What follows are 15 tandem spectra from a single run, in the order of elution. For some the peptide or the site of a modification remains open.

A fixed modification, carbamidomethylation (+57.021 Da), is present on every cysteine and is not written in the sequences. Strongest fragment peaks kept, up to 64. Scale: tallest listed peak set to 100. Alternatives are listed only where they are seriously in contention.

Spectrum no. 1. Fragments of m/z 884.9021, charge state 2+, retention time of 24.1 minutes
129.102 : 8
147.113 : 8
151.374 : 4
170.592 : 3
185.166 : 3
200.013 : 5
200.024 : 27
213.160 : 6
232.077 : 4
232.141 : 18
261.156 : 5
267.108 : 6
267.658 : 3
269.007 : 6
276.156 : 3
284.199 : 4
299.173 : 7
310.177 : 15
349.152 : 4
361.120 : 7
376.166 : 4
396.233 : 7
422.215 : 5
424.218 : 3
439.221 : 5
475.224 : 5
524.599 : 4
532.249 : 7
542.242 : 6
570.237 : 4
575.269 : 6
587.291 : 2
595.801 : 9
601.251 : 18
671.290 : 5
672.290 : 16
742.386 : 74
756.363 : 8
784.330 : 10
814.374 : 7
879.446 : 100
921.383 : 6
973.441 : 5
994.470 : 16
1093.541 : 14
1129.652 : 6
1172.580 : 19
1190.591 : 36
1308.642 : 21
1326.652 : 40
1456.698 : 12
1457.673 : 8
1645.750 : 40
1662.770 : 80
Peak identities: nothing assigned
Peptide: unassigned

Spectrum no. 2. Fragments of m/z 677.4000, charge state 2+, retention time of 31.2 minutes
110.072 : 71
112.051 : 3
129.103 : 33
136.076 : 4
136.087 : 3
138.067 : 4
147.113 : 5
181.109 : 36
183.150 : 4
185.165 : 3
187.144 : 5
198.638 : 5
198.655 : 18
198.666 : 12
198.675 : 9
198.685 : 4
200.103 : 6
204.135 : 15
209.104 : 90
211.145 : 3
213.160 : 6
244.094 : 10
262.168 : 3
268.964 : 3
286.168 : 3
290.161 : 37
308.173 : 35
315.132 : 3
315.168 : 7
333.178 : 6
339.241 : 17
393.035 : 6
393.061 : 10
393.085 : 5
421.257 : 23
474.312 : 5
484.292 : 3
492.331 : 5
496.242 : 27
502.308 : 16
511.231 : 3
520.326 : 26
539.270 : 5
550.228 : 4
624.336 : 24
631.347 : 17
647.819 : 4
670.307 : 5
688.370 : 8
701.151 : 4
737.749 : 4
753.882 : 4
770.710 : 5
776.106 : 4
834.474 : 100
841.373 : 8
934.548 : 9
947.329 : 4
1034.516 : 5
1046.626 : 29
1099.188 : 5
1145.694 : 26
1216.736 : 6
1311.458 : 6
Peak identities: nothing assigned
Peptide: unidentified

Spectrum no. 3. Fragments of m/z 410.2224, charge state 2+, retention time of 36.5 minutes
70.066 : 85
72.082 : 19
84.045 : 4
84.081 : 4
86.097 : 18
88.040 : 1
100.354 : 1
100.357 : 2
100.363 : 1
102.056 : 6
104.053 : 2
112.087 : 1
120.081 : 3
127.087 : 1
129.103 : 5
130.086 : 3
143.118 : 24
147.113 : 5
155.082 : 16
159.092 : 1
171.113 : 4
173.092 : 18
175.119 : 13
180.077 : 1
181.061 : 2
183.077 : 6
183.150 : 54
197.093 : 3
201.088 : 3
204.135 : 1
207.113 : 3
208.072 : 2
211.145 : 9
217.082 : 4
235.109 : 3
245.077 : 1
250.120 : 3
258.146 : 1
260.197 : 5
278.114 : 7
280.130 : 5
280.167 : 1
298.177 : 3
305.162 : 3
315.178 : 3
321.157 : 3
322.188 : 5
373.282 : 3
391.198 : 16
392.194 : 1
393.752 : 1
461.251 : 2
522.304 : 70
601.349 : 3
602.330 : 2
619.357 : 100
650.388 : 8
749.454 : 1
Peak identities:
imm. P	70.066
imm. E-18	84.045
imm. L/I	86.097
a(1)	102.056
imm. R-17	112.087
imm. F	120.081
a(2)	173.092
y(1)	175.119
b(2)-18	183.077
internal-PI-28	183.150
b(2)	201.088
internal-SF-28	207.113
internal-PI	211.145
internal-SF	235.109
b(3)-18	280.130
internal-PIS-18	280.167
internal-PIS	298.177
y(2)-17	305.162
y(2)	322.188
y(3)-17	392.194
y(4)	522.304
y(5)-18	601.349
y(5)-17	602.330
y(5)	619.357
Peptide: EAPISFR, 45%; else other, 55%

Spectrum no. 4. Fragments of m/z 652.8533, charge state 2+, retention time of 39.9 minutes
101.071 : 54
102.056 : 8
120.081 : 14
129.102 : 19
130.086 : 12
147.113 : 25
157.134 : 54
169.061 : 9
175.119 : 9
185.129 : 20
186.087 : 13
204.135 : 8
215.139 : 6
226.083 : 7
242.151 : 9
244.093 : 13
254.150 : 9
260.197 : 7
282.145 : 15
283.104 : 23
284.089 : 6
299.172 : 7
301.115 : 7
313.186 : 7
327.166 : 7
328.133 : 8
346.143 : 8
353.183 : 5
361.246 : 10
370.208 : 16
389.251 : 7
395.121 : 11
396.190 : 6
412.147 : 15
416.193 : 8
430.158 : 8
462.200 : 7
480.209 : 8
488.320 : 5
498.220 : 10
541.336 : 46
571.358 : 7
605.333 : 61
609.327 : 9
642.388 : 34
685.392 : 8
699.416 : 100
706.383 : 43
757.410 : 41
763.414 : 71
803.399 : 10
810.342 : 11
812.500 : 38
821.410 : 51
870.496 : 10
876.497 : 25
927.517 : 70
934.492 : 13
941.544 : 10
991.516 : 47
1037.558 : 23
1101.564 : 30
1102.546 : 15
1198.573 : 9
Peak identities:
y(1)-18	129.102
y(1)-17	130.086
y(1)	147.113
y(2)	260.197
y(9)	1037.558
Peptide: VAPRYGTNADLK, 40%; else other, 60%
Apparently also in the isolation window: EGNEIGAM(ox)VTLR (2+, m/z 653.33): y(1) 175.119, b(3) 301.115, y(3) 389.251, b(4) 430.158, y(4) 488.320, y(7) 763.414, y(8) 876.497

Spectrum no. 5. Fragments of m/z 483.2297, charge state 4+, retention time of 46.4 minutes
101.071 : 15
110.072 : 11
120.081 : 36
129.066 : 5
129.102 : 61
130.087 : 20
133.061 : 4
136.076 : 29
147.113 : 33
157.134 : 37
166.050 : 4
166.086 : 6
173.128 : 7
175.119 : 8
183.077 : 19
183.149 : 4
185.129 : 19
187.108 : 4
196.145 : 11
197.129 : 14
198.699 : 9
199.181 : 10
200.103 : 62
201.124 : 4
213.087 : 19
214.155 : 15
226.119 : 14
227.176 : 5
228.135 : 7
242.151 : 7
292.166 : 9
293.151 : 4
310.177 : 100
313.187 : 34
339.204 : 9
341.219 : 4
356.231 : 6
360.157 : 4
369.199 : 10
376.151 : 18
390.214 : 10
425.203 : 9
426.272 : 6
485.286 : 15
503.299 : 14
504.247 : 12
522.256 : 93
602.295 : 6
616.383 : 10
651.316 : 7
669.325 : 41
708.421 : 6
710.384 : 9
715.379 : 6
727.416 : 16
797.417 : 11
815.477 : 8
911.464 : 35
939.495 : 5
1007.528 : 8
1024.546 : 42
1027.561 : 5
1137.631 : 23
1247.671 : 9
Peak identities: nothing assigned
Peptide: no peptide assigned
A peptide near this m/z would explain some peaks: IAQILNKFPDYK (3+, m/z 483.94): y(1) 147.113, b(2) 185.129, y(2) 310.177, b(3) 313.187, y(3) 425.203, b(4) 426.272, y(4) 522.256, y(5) 669.325, y(6) 797.417, y(7) 911.464, y(8) 1024.546, y(9) 1137.631

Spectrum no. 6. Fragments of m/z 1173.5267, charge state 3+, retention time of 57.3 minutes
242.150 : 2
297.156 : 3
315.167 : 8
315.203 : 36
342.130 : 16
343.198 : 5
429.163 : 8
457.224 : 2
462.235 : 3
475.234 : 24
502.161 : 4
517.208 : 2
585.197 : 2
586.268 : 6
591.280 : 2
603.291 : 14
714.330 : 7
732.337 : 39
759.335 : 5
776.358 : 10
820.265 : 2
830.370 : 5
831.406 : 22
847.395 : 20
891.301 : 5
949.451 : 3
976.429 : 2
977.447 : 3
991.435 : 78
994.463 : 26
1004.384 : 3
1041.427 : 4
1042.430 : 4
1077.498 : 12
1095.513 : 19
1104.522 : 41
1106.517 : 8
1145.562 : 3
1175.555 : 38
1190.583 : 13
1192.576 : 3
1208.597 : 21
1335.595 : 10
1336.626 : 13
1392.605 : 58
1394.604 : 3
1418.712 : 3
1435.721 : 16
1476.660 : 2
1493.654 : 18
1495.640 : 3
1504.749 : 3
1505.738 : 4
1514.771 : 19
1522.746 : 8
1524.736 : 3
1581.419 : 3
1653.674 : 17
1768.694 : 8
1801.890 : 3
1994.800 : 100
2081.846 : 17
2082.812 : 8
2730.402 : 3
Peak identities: nothing assigned
Peptide: unidentified
A peptide near this m/z would explain some peaks: GKEFENAAFTIQVSPEDCTGCALCVEQCPAK (3+, m/z 1172.86): b(3) 315.167, y(3) 315.203, b(4) 462.235, y(4) 475.234, b(5) 591.280, y(5) 603.291, y(6) 732.337, b(7) 776.358, y(7) 831.406, b(8) 847.395, y(8) 991.435, b(9) 994.463, b(10) 1095.513, y(9) 1104.522, y(10) 1175.555, b(11) 1208.597, y(12) 1392.605, b(13) 1435.721, y(13) 1493.654, b(14) 1522.746, y(17) 1994.800, y(18) 2081.846

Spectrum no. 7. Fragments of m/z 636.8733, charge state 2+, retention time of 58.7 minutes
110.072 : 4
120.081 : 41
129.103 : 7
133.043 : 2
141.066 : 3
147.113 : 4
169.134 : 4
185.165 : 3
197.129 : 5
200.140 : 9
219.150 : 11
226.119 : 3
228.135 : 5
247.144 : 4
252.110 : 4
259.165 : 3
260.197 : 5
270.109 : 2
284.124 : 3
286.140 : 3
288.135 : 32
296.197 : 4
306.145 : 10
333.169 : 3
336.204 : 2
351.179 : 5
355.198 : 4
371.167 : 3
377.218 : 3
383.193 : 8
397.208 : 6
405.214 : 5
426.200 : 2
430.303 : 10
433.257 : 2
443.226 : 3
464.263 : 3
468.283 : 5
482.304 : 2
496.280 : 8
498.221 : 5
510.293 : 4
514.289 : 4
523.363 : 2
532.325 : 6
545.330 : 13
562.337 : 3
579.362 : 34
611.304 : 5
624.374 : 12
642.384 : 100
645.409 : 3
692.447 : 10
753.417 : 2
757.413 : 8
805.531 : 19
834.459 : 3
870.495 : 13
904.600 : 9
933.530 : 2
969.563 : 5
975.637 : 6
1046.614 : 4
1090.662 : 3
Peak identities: nothing assigned
Peptide: unassigned

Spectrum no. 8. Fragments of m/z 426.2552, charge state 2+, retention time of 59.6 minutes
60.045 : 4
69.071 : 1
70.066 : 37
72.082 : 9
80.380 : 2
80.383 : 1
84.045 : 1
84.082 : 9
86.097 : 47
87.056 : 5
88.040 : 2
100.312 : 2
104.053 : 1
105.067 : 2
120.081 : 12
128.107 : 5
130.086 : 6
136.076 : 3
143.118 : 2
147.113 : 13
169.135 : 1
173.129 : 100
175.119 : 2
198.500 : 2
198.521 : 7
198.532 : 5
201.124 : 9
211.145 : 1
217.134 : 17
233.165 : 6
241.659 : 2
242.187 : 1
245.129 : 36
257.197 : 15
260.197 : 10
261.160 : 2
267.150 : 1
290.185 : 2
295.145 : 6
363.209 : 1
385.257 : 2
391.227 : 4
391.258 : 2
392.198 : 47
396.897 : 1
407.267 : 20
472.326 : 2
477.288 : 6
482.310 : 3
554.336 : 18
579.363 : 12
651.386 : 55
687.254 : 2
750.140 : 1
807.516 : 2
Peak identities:
a(1)	60.045
imm. P	70.066
imm. K-17	84.082
imm. L/I	86.097
imm. F	120.081
y(1)-17	130.086
y(1)	147.113
a(2)	173.129
b(2)	201.124
internal-IP	211.145
internal-PF-28	217.134
internal-FL-28	233.165
y(2)-18	242.187
internal-PF	245.129
y(2)	260.197
internal-FL	261.160
internal-FF-28	267.150
internal-FF	295.145
internal-PFF	392.198
y(3)	407.267
y(4)	554.336
y(5)	651.386
Peptide: SIPFFLK, 85%; else other, 15%
Share of listed intensity explained: 81%

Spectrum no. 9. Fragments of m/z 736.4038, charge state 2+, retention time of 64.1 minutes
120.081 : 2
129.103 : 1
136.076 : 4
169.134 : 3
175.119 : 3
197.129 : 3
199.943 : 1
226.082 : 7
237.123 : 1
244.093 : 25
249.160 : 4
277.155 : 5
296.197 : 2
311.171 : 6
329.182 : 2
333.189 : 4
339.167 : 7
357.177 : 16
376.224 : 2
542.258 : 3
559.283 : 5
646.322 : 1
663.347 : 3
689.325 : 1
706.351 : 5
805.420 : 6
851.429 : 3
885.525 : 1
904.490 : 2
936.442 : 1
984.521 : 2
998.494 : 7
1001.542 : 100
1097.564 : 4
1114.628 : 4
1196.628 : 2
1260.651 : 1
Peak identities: nothing assigned
Peptide: none found
A peptide near this m/z would explain some peaks: ENLIPVVFPEGTR (2+, m/z 735.90): y(1) 175.119, b(2) 244.093, y(3) 333.189, b(3) 357.177, y(5) 559.283, y(6) 706.351, y(7) 805.420, y(8) 904.490, y(9) 1001.542, y(10) 1114.628

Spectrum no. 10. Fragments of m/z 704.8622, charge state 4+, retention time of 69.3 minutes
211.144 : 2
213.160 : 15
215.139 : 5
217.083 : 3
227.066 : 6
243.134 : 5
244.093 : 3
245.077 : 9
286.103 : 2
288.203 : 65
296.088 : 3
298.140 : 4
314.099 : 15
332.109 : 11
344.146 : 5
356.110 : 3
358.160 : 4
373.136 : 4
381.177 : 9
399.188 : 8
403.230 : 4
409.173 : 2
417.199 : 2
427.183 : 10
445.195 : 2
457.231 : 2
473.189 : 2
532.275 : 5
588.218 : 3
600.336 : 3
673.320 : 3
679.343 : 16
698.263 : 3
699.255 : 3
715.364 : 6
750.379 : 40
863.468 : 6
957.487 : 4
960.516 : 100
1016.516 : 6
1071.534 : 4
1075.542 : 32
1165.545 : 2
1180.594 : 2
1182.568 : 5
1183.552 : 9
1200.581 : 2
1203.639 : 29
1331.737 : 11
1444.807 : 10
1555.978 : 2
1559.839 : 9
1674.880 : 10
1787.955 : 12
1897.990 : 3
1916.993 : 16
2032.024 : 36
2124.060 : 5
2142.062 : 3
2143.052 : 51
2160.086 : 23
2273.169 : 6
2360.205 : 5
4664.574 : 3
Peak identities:
b(3)	358.160
b(4)	457.231
b(11)^2	679.343
y(8)	960.516
y(10)-17	1071.534
y(20)^2	1180.594
y(11)-17	1200.581
y(20)	2360.205
Peptide: IDEVTEQISRWLEEAGEPFLEIRG, 20%; else IDEVTEQISRWLEEAGPEFLEIRG, 5%; else other, 75%

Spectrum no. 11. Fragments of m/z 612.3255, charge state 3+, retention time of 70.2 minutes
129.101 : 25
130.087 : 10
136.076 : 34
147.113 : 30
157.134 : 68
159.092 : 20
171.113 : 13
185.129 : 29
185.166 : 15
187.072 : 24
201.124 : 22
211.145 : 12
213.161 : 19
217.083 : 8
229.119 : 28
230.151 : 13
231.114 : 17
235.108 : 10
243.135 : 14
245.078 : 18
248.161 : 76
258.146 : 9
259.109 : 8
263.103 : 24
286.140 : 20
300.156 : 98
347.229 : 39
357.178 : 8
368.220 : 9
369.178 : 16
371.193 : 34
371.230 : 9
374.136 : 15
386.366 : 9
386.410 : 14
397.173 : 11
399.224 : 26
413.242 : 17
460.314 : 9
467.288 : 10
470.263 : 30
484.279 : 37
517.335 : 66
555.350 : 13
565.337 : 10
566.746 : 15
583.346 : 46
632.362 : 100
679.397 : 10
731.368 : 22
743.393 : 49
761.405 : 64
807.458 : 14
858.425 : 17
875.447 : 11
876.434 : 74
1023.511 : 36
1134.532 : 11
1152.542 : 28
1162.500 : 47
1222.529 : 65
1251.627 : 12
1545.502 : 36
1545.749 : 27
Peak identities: nothing assigned
Peptide: not identified
A peptide near this m/z would explain some peaks: ALGELVVEFDENGLVTK (3+, m/z 611.66): y(1) 147.113, b(2) 185.129, y(2) 248.161, y(3) 347.229, b(4) 371.193, y(4) 460.314, b(5) 484.279, y(5) 517.335, b(6) 583.346, y(8) 875.447

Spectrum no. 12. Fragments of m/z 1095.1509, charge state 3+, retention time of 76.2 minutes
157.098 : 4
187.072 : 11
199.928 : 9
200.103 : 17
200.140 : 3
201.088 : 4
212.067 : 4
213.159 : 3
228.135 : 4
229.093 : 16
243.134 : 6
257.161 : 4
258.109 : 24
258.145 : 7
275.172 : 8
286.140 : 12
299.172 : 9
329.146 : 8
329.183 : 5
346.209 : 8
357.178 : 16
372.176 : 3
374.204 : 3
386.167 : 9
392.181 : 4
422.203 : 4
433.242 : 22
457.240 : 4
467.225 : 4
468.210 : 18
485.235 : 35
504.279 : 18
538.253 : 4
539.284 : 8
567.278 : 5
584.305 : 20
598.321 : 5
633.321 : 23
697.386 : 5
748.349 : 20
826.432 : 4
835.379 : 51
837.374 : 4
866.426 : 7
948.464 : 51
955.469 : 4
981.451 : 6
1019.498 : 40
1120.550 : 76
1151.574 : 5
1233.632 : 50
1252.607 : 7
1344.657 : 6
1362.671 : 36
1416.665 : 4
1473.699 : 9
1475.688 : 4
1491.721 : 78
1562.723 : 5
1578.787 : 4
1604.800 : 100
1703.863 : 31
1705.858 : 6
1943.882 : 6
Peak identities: nothing assigned
Peptide: unidentified
A peptide near this m/z would explain some peaks: VGEAQVLEELTALSDEASAQK (2+, m/z 1094.56): b(2) 157.098, y(2) 275.172, b(3) 286.140, y(3) 346.209, b(4) 357.178, y(4) 433.242, b(5) 485.235, y(5) 504.279, b(6) 584.305, y(6) 633.321, b(7) 697.386, y(7) 748.349, b(8) 826.432, y(8) 835.379, y(9) 948.464, b(9) 955.469, y(10) 1019.498, y(11) 1120.550, y(12) 1233.632, y(13) 1362.671, y(14) 1491.721, y(15) 1604.800, y(16) 1703.863

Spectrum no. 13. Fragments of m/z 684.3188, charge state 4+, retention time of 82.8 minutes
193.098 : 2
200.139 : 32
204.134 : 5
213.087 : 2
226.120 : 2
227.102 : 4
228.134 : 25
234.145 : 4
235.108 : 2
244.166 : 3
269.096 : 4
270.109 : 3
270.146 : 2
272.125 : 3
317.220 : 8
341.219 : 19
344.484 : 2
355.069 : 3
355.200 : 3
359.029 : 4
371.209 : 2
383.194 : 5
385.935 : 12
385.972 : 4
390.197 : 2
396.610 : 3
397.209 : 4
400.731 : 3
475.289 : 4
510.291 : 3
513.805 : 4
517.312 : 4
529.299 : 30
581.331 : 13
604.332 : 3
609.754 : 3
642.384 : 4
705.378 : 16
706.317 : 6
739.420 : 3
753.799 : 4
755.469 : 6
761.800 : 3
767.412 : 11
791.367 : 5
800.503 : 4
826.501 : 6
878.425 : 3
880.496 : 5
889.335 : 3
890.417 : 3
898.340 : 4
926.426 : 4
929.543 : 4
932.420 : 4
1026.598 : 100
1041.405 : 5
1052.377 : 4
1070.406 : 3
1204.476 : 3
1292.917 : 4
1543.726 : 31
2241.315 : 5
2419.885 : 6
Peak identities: nothing assigned
Peptide: no reliable match

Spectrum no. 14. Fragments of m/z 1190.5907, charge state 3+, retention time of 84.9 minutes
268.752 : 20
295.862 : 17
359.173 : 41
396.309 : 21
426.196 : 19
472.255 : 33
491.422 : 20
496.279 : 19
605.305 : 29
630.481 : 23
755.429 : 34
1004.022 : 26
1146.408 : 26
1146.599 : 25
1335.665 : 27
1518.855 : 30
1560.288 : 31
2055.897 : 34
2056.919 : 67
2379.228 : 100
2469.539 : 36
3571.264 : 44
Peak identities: nothing assigned
Peptide: no confident match

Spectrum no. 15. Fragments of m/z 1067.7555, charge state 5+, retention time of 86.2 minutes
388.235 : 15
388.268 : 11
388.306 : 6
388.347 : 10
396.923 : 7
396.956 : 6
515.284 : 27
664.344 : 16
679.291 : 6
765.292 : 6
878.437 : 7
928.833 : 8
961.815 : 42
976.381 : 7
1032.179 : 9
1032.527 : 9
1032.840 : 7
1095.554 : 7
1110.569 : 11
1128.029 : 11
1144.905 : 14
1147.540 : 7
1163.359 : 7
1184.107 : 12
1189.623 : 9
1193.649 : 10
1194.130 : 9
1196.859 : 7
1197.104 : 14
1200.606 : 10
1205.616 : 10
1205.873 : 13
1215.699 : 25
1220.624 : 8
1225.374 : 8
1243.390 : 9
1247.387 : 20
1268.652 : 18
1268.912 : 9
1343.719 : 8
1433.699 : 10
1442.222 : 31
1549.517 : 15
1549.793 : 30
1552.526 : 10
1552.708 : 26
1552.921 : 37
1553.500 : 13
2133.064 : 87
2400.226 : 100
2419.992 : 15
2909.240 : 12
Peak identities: nothing assigned
Peptide: no peptide assigned

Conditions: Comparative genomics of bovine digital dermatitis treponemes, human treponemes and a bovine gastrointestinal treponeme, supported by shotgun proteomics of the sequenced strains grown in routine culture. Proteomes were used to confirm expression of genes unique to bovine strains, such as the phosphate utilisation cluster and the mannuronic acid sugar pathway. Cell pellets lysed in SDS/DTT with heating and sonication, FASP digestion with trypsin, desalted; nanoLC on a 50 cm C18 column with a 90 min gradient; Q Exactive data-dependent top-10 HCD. Digestion enzyme: trypsin. Note that the instrument was Q Exactive.